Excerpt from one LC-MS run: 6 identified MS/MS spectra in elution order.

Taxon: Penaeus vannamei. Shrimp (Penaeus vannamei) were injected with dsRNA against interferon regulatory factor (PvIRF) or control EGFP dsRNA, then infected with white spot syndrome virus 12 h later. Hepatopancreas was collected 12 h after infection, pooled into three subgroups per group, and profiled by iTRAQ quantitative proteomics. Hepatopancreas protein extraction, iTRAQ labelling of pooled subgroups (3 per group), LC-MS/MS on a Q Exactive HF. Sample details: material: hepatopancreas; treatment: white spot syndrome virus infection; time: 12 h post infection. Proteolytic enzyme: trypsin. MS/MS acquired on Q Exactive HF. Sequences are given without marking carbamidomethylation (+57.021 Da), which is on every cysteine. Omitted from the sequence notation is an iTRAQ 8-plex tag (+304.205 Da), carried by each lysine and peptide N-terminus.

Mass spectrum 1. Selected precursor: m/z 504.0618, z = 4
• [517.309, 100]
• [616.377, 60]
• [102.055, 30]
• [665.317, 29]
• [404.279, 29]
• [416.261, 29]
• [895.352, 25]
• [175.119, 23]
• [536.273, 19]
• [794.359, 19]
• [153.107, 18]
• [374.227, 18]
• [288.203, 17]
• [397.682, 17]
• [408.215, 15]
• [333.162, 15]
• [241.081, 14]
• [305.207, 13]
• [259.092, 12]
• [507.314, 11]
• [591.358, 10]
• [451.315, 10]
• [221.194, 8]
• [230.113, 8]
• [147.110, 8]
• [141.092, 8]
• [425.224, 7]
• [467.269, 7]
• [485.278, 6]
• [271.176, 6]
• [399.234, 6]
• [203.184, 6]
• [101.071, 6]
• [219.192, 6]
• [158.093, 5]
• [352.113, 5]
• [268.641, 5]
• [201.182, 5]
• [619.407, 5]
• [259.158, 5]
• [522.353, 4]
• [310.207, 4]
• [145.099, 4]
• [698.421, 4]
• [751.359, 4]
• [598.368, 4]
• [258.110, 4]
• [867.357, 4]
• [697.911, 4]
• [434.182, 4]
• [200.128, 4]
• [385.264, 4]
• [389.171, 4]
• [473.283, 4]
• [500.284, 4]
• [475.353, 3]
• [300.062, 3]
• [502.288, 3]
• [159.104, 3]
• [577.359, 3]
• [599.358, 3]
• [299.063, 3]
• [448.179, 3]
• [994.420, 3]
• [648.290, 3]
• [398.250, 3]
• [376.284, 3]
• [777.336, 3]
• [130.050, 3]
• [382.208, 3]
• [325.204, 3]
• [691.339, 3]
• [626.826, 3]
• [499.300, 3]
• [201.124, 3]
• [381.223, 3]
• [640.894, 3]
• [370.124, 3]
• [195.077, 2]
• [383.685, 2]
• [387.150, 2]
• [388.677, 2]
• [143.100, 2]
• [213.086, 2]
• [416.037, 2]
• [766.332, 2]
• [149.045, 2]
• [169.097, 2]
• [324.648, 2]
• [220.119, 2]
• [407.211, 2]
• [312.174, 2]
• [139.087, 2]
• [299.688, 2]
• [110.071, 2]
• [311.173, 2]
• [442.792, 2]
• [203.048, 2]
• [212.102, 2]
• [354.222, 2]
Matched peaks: y1 at 451.315, y2 at 522.353, y3 at 619.407, y3^2 at 310.207, b2^2 at 442.792, b3^2 at 507.314, b5^2 at 591.358, b6^2 at 640.894, b7^2 at 697.911, immonium E at 102.055
Hits: {"FKEPAVNPAK": "90%"}
Modified residues: only the fixed ones
Bonds covered: 7 of 9

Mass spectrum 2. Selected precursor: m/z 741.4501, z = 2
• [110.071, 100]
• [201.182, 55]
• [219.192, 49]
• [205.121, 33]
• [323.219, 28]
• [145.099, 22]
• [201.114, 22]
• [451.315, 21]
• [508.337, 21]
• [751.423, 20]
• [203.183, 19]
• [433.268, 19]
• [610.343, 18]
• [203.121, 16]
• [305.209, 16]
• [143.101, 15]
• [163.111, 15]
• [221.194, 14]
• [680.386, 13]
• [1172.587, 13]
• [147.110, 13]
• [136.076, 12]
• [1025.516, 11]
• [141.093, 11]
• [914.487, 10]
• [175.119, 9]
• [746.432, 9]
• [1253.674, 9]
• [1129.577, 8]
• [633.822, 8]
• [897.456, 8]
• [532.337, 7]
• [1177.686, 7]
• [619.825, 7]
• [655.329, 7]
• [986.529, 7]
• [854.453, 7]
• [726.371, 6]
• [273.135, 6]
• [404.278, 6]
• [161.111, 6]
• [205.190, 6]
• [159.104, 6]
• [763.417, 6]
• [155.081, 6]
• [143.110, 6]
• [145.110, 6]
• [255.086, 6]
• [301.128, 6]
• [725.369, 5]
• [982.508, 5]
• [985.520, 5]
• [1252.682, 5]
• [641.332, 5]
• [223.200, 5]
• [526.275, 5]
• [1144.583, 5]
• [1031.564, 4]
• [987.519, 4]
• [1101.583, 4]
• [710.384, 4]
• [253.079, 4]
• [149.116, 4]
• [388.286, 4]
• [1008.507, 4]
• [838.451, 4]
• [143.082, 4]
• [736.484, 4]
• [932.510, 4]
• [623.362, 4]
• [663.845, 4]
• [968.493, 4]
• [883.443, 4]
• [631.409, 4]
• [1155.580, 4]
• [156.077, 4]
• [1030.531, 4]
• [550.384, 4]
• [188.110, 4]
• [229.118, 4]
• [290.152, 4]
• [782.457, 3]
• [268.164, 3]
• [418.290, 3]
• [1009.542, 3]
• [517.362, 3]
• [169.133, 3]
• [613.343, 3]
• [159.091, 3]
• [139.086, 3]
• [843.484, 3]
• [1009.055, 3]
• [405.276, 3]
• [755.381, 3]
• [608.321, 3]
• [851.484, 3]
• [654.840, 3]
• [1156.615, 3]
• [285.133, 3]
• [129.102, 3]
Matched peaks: y1 at 451.315, y2 at 550.384, y4 at 851.484, b1 at 433.268, b2 at 532.337, b3 at 631.409, b4 at 746.432, b5 at 932.510, b6 at 1031.564, b5-H2O at 914.487, a1 at 405.276, immonium W at 159.091, tag ion at 305.209
Hits: {"QVVDWVK": "90%"}
Modified residues: only the fixed ones
Bonds covered: 6 of 6

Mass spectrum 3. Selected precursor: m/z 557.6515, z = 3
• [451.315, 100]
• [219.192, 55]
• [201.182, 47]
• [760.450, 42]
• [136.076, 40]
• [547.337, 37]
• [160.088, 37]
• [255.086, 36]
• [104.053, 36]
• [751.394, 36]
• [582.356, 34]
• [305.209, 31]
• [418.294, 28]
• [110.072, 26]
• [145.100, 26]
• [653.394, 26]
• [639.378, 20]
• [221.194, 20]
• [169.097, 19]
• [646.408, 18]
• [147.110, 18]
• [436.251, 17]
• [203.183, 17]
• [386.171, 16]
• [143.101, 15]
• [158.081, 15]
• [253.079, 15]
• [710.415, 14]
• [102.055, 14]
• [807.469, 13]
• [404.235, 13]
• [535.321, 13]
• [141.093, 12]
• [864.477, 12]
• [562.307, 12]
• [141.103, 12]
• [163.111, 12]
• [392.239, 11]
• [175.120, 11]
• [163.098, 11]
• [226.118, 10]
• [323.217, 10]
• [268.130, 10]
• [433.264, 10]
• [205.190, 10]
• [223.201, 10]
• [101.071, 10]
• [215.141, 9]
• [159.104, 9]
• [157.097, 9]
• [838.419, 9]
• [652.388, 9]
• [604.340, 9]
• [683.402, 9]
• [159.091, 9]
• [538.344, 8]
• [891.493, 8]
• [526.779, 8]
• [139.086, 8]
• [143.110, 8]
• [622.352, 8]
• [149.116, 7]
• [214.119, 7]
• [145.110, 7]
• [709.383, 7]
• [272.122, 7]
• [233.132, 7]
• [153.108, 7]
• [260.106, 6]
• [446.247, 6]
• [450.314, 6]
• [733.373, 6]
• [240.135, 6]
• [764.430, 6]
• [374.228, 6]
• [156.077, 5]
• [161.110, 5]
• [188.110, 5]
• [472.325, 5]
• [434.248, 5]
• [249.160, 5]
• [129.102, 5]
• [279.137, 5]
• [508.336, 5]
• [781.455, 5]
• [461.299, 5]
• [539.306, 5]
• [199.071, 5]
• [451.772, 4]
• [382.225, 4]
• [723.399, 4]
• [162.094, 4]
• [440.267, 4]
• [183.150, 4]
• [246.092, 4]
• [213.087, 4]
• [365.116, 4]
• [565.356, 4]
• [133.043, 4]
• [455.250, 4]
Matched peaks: y1 at 451.315, y2 at 582.356, y3 at 639.378, y4 at 710.415, y5 at 807.469, y5^2 at 404.235, b1 at 436.251, b2 at 535.321, b3 at 622.352, b4 at 751.394, b5 at 864.477, b3-H2O at 604.340, a4 at 723.399, int PAG at 226.118, int AGM at 260.106, immonium E at 102.055, immonium M at 104.053
Hits: {"MVSELPAGMK": "99%"}
Modified residues: only the fixed ones
Bonds covered: 9 of 9

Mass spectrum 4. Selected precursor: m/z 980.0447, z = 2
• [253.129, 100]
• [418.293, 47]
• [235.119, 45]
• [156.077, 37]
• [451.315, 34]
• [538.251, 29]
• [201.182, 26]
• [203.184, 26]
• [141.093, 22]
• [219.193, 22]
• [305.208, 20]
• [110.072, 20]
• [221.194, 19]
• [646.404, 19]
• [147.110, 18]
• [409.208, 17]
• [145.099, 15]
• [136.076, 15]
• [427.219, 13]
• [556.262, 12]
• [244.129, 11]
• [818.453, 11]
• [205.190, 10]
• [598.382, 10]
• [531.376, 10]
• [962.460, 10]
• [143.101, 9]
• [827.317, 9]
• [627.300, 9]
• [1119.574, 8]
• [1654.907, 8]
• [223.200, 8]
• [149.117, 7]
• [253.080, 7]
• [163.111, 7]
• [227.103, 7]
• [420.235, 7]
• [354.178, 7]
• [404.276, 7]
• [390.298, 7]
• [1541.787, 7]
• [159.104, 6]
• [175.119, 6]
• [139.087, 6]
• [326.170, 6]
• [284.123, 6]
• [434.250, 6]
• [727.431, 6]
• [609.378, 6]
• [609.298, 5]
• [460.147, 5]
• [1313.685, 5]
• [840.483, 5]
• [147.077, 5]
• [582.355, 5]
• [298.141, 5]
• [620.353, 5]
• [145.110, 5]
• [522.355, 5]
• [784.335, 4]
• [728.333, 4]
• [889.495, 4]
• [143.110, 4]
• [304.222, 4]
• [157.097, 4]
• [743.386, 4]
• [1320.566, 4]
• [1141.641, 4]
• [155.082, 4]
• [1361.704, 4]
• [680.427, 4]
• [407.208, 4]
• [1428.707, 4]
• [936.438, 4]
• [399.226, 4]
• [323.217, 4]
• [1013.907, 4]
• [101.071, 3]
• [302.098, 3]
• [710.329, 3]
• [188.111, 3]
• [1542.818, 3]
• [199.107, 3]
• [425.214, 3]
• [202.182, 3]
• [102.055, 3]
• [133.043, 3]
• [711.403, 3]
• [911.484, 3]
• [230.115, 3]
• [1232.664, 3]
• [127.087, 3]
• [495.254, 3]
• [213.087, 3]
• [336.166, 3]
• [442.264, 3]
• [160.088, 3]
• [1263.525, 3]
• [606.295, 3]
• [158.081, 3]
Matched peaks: y1 at 451.315, y2 at 598.382, y3 at 727.431, y7 at 1141.641, y9 at 1313.685, y10 at 1428.707, y11 at 1541.787, b1 at 418.293, b2 at 531.376, b3 at 646.404, b5 at 818.453, b6 at 889.495, b8 at 1119.574, b9 at 1232.664, b10 at 1361.704, a1 at 390.298, immonium E at 102.055, tag ion at 305.208
Hits: {"IIDGDATEIEFK": "99%"}
Modified residues: only the fixed ones
Bonds covered: 9 of 11

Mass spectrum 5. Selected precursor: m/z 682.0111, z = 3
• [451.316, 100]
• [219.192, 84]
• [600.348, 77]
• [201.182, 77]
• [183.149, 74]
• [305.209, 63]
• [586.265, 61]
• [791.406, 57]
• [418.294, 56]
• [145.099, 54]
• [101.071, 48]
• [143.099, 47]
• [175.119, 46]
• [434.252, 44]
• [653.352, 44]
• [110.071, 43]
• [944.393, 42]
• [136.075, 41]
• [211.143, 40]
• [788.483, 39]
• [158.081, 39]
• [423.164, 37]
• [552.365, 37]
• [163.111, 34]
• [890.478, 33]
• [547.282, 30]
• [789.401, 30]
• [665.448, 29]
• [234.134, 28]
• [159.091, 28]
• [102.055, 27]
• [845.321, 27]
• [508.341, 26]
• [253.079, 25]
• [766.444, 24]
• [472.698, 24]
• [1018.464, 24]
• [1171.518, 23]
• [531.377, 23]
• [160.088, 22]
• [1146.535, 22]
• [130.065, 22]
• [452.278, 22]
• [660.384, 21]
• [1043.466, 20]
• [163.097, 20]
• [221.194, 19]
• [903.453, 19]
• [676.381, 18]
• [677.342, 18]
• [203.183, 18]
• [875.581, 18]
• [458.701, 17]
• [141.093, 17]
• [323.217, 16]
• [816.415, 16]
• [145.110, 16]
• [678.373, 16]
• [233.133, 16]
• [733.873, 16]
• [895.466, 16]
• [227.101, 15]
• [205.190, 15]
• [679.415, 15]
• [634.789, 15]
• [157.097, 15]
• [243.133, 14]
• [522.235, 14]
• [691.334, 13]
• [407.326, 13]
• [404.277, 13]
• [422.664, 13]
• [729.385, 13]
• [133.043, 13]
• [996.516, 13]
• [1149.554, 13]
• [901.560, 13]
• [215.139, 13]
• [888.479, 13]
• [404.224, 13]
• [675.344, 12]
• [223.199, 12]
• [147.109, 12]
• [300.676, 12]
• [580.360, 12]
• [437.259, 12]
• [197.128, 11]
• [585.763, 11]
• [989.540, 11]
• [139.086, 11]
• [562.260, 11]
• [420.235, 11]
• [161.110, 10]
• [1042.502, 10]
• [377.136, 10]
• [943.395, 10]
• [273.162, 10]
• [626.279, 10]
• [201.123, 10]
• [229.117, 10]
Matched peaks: y1 at 175.119, y5 at 547.282, y7 at 789.401, y8 at 888.479, y10 at 1149.554, b1 at 452.278, b3 at 653.352, b4 at 766.444, b5 at 895.466, b6 at 996.516, immonium E at 102.055, immonium C(cam) at 133.043, tag ion at 305.209
Hits: {"FSNLETCVEIGESVR": "90%"}
Modified residues: only the fixed ones
Bonds covered: 9 of 14

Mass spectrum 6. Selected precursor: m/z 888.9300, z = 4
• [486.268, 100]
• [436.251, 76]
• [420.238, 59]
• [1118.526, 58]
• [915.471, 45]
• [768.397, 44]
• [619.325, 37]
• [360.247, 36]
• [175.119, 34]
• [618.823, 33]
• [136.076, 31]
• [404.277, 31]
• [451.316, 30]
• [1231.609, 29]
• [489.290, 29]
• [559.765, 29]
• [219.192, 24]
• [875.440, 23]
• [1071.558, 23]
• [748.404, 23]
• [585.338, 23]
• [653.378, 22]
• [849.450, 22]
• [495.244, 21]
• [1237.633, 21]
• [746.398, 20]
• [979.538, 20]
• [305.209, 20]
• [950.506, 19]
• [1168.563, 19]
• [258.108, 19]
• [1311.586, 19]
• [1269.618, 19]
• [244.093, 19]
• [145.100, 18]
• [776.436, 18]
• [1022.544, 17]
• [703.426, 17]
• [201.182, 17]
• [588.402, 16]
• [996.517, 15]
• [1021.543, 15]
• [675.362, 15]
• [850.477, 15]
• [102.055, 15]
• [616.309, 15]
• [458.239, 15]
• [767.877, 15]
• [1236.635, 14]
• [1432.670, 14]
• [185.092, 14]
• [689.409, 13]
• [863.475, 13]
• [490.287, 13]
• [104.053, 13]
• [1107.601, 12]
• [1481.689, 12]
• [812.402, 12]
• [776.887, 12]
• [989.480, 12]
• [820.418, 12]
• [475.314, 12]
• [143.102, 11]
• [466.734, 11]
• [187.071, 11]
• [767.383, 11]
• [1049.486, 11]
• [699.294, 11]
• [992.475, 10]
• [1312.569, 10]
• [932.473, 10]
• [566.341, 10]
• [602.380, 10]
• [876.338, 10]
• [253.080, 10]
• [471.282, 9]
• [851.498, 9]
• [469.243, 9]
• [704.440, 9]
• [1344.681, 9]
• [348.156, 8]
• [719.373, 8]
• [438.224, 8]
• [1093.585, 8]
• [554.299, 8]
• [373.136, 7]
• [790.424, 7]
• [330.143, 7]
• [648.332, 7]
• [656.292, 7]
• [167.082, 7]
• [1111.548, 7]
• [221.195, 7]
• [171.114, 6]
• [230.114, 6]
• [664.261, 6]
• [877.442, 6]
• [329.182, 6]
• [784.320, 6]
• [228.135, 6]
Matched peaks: y1 at 175.119, y4 at 486.268, y5 at 585.338, y6 at 748.404, y7 at 849.450, y8 at 996.517, y9 at 1111.548, y10 at 1168.563, y11 at 1269.618, y12 at 1432.670, b1 at 420.238, b4 at 675.362, b5 at 746.398, b6 at 875.440, b7 at 932.473, b8 at 989.480, b9 at 1118.526, b10 at 1231.609, b11 at 1344.681, y4-NH3 at 469.243, a2 at 489.290, int LGG at 228.135, int SAA at 230.114, int EGG at 244.093, int AEG at 258.108, int PSY-H2O at 330.143, int PSY at 348.156, int EGGE at 373.136, immonium E at 102.055, immonium Y at 136.076
Hits: {"DPSAAEGGELILGGSDPSYYTGDFTYVPVDR": "99%"}
Modified residues: only the fixed ones
Bonds covered: 19 of 30